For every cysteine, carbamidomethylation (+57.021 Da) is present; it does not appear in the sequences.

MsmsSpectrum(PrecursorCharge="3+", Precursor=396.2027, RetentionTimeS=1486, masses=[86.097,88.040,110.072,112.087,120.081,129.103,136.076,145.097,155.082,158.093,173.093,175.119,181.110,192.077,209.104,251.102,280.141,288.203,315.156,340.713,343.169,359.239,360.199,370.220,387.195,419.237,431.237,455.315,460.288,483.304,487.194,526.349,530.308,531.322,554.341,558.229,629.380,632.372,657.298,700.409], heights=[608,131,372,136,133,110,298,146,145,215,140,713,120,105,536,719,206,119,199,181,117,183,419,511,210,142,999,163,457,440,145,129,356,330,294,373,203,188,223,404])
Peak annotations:
mz,ion
175.119,y1
360.199,y3
431.237,y4
530.308,y5
629.380,y6
700.409,y7
419.237,y8(2+)
487.194,b4
558.229,b5
657.298,b6
158.093,y1-NH3
343.169,y3-NH3
88.040,a1
251.102,a2
181.110,int. AH-CO
209.104,int. AH
280.141,int. AHA
110.072,immonium H
112.087,immonium R-NH3
136.076,immonium Y
Candidate: DYAHAVVANAR [confident]
Elemental formula: C51H79N17O16
Backbone bonds with an ion: 7 of 10
Protein's organism: Frankia alni
Precursor neutral mass: 1185.586 Da
Residues the ladder does not order: D1-A3, N9-A10
Likely co-fragmented peptide: RAAALATATALR (3+, m/z 395.91): y2 288.203, y3 359.239, b4 370.220, y4 460.288, b5 483.304, y5 531.322, b6 554.341, y6 632.372

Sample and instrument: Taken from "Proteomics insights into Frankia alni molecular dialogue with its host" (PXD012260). The sample analysed here came from Frankia alni ACN14a. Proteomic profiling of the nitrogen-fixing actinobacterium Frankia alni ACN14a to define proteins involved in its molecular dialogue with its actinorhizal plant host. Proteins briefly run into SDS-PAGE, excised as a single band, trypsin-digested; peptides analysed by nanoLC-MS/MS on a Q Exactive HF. Conditions of this sample: strain: ACN14a. Digestion was done with trypsin.